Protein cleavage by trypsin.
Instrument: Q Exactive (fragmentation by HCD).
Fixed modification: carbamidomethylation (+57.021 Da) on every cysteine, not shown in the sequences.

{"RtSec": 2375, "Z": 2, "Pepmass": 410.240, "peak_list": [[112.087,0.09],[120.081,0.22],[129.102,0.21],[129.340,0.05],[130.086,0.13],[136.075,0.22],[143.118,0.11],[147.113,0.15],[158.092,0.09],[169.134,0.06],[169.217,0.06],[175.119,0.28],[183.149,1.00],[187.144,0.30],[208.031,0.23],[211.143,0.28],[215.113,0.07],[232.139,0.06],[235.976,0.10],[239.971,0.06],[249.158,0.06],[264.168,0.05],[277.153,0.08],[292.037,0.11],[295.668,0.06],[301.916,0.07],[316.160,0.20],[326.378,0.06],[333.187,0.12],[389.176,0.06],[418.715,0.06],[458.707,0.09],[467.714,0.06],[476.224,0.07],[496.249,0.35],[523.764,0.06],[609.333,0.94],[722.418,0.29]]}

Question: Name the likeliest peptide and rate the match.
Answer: PILYTGR (0.98)

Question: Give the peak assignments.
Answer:
175.119 y1
232.139 y2
333.187 y3
496.249 y4
609.333 y5
722.418 y6
211.143 b2
158.092 y1-NH3
215.113 y2-NH3
316.160 y3-NH3
183.149 a2
249.158 int LY-CO
277.153 int LY
112.087 imm(R-NH3)
136.075 imm(Y)

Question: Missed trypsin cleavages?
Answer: The peptide contains none.

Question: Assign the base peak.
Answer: Ion a2 is the peak at m/z 183.149: the first 2 residues (PI), charge 1+, minus CO.

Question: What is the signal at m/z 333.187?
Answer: The signal at m/z 333.187 corresponds to y3, namely the last 3 residues (TGR), charge 1+.

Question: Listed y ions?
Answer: y1, y2, y3, y4, y5 and y6.